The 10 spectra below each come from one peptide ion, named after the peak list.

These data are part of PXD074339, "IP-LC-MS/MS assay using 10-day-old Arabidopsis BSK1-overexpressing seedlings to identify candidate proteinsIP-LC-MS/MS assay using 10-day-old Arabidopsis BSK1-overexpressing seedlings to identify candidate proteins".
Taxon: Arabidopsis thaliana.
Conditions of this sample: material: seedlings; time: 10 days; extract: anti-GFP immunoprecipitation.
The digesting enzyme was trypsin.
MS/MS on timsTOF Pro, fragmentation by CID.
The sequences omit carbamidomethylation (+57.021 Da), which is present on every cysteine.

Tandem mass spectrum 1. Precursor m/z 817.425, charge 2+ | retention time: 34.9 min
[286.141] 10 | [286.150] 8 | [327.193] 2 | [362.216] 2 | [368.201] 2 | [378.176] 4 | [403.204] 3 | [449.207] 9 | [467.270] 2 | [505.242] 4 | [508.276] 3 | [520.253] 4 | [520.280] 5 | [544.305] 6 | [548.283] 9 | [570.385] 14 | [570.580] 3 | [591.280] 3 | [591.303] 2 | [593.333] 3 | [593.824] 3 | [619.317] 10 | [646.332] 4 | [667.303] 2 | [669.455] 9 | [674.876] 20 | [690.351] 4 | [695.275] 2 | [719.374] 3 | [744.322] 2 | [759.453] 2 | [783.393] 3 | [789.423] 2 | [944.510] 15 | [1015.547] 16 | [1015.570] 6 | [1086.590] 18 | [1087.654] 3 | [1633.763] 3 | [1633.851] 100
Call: ADVYVAACDVPGIKR
Confidence: 90%
Ion assignments: 286.14 = b3, 449.21 = b4, 508.28 = y9++, 520.28 = a5, 548.28 = b5, 570.39 = y5, 593.33 = y11++, 619.32 = b6, 669.46 = y6, 690.35 = b7, 944.51 = y8, 1015.55 = y9, 1086.59 = y10, 1633.85 = precursor

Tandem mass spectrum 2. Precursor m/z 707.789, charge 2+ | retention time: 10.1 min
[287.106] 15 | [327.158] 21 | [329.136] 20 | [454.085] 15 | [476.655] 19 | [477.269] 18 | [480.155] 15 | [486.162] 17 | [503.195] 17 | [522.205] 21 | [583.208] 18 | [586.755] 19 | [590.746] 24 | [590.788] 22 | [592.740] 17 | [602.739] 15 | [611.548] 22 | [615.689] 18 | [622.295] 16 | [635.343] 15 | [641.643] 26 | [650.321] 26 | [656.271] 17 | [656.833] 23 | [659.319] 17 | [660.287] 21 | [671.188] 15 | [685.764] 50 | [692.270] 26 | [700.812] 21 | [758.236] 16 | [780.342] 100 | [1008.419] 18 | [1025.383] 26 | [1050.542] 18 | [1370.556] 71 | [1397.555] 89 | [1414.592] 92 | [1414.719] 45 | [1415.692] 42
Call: FSDGNNPCSSSSR
Confidence: 90%
Ion assignments: 503.20 = b5-H2O, 590.75 = y11++, 780.34 = y7, 1008.42 = y9

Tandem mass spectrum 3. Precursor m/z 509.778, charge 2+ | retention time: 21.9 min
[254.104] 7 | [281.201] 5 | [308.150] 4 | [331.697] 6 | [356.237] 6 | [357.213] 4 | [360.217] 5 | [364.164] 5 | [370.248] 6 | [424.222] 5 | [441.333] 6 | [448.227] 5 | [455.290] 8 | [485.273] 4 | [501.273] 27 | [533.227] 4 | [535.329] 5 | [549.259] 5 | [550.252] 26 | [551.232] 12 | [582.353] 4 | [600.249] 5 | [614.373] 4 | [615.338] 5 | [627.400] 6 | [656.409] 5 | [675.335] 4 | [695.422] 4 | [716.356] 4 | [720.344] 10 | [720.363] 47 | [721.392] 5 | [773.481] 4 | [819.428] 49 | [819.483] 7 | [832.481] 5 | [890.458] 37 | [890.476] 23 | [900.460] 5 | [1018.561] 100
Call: KAVGIWGCK
Confidence: 99%
Ion assignments: 281.20 = b3-H2O, 364.16 = y3, 501.27 = precursor-NH3++, 533.23 = y4-NH3, 550.25 = y4, 720.34 = y6, 819.43 = y7, 890.46 = y8

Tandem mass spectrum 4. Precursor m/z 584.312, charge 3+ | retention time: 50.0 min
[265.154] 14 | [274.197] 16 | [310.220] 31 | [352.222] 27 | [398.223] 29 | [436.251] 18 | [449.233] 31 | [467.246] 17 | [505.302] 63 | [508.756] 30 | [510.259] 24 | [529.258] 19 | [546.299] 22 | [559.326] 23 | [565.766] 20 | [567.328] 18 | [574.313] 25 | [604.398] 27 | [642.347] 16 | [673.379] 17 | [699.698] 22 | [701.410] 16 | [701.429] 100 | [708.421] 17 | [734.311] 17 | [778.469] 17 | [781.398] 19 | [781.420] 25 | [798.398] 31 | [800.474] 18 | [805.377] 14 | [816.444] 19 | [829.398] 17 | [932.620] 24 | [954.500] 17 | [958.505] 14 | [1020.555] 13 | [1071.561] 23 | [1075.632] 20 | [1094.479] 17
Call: IHFMLSSYAPVISSAK
Confidence: 90%
Ion assignments: 398.22 = b3, 505.30 = y5, 529.26 = b4, 546.30 = y11-H2O++, 642.35 = b5, 701.41 = y7, 798.40 = b7-H2O

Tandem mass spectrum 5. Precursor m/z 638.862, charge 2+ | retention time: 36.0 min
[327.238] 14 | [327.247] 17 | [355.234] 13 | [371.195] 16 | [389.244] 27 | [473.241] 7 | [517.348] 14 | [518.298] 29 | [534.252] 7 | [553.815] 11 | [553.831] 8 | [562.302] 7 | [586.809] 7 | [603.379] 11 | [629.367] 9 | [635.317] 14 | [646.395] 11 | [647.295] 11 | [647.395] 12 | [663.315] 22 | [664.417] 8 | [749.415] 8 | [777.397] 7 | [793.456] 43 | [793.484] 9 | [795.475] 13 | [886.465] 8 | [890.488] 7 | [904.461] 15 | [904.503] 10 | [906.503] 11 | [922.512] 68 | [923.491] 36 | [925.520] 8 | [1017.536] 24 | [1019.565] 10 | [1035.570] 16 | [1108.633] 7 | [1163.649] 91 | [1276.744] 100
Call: IGAIEFEKEIK
Confidence: 99%
Ion assignments: 355.23 = b4, 371.20 = int(GAIE), 389.24 = y3, 517.35 = y4, 518.30 = y8++, 553.82 = y9++, 629.37 = y5-NH3, 646.40 = y5, 793.46 = y6, 904.50 = y7-H2O, 922.51 = y7, 1017.54 = b9, 1035.57 = y8, 1163.65 = y10

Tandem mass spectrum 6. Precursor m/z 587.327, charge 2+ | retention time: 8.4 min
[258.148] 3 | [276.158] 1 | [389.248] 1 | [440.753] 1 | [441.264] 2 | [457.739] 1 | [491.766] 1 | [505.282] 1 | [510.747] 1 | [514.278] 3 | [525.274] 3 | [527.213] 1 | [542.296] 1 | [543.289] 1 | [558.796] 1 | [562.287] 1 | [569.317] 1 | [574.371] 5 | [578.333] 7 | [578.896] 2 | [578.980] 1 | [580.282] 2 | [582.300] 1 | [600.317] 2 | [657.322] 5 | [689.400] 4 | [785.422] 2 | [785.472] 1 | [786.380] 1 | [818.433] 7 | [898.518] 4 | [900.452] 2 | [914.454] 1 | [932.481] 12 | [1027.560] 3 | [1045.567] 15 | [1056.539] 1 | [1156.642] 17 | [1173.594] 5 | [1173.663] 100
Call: KLNEDGKLEK
Confidence: 99%
Ion assignments: 258.15 = y2-H2O, 276.16 = y2, 389.25 = y3, 440.75 = b8-H2O++, 457.74 = y8-H2O++, 505.28 = b9-H2O++, 514.28 = b9++, 574.37 = y5, 578.33 = precursor-H2O++, 582.30 = b5-H2O, 657.32 = b6, 689.40 = y6, 785.42 = b7, 818.43 = y7, 898.52 = b8, 914.45 = y8-H2O, 932.48 = y8, 1027.56 = b9, 1045.57 = y9, 1173.66 = precursor

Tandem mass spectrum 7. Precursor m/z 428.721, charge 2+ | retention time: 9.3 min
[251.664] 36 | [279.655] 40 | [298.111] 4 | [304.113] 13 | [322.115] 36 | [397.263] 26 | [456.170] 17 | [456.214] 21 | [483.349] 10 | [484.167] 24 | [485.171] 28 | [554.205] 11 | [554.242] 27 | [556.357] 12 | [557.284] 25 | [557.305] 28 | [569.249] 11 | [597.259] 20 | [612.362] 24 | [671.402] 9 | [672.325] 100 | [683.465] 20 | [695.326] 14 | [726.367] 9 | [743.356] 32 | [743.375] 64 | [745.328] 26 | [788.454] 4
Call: LADCHLK
Confidence: 95%
Ion assignments: 397.26 = y3, 557.28 = y4, 672.33 = y5, 743.36 = y6

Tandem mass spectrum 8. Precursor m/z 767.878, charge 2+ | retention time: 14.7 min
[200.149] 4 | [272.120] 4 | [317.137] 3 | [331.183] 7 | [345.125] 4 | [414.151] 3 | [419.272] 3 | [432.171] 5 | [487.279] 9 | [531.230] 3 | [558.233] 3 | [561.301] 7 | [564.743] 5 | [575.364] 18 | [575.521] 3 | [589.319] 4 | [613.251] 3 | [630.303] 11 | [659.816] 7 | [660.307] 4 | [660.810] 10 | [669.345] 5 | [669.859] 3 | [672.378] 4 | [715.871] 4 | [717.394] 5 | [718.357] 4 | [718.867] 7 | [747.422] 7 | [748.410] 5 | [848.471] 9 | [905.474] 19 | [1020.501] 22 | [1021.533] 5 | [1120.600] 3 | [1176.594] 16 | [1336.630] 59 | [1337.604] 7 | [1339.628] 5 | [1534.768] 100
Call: VVCGVDGTGDGVGSKK
Confidence: 90%
Ion assignments: 331.18 = a3, 419.27 = y4, 575.36 = y6, 630.30 = b6, 659.82 = y14-H2O++, 660.31 = y14-NH3++, 672.38 = y7-H2O, 718.36 = y15++, 848.47 = y9, 905.47 = y10, 1020.50 = y11, 1176.59 = y13, 1336.63 = y14, 1534.77 = precursor

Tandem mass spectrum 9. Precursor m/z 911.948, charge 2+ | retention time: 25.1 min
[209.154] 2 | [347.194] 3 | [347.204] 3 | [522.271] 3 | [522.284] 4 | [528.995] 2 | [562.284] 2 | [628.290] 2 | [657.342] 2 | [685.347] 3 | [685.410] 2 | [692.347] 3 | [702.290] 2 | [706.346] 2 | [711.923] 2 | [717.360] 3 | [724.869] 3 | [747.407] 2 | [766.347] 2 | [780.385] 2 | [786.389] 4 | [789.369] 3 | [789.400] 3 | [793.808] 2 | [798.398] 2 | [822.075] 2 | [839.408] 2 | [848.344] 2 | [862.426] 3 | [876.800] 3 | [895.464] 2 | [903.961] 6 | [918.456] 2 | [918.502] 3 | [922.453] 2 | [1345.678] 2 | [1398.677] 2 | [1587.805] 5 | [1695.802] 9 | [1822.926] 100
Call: VHGLDYYGKVETNEAK
Confidence: 90%
Ion assignments: 347.19 = y3, 522.27 = b5, 562.28 = y5, 657.34 = a6, 685.35 = b6, 862.43 = y15++, 918.50 = y8, 1398.68 = y12-H2O

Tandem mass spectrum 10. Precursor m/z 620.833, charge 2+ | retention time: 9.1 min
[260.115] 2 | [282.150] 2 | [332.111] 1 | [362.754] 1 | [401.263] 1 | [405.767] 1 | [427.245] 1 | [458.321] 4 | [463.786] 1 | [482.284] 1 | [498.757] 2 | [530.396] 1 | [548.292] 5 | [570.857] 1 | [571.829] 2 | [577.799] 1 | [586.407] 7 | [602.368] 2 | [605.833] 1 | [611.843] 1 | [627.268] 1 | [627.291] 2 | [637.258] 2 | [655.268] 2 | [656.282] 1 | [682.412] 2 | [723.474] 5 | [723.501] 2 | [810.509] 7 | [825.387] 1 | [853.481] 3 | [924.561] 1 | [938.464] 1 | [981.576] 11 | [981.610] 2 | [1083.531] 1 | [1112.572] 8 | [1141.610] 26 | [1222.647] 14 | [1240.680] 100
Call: VCGNSHGLIRK
Confidence: 99%
Ion assignments: 260.12 = b2, 482.28 = y9-H2O++, 586.41 = y5, 611.84 = precursor-H2O++, 637.26 = b6-H2O, 655.27 = b6, 723.47 = y6, 810.51 = y7, 825.39 = b8, 924.56 = y8, 938.46 = b9, 981.58 = y9, 1141.61 = y10, 1240.68 = precursor